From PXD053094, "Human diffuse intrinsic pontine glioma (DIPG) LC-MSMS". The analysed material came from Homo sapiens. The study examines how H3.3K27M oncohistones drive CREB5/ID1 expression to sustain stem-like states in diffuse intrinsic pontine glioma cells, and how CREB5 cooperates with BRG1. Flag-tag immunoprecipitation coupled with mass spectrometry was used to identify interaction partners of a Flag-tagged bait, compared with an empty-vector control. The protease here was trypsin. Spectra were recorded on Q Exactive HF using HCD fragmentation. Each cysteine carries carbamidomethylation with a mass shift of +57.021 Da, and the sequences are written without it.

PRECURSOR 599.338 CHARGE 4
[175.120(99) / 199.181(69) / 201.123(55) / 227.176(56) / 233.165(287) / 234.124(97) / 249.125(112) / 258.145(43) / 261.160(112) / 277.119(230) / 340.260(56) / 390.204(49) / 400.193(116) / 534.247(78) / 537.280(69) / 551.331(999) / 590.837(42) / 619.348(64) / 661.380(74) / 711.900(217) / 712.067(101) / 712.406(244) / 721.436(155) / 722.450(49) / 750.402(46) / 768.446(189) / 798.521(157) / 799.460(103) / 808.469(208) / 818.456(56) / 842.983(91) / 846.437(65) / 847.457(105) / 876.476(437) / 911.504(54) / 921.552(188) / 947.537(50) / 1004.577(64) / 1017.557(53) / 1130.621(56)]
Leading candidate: FLAAVAHSPLAAQLKPMTPFKR
Match probability: 90%
Could also be: none
Formula: C112H180N30O26S
Explained intensity: 33%
Source protein: Helicase MOV-10 (MOV10, Q9HCE1)
Taxon: Homo sapiens
Precursor neutral mass: 2393.323 Da
Ion assignments:
[175.120(99) y_1 / 199.181(69) none / 201.123(55) none / 227.176(56) none / 233.165(287) a_2 / 234.124(97) none / 249.125(112) none / 258.145(43) none / 261.160(112) b_2 / 277.119(230) none / 340.260(56) none / 390.204(49) none / 400.193(116) none / 534.247(78) none / 537.280(69) none / 551.331(999) none / 590.837(42) none / 619.348(64) none / 661.380(74) none / 711.900(217) none / 712.067(101) y_20^3 / 712.406(244) y_20^3 13C / 721.436(155) none / 722.450(49) none / 750.402(46) none / 768.446(189) none / 798.521(157) none / 799.460(103) y_14^2 / 808.469(208) b_16^2 / 818.456(56) none / 842.983(91) y_15^2 / 846.437(65) none / 847.457(105) none / 876.476(437) y_7 / 911.504(54) y_16^2 / 921.552(188) none / 947.537(50) none / 1004.577(64) y_8 / 1017.557(53) none / 1130.621(56) none]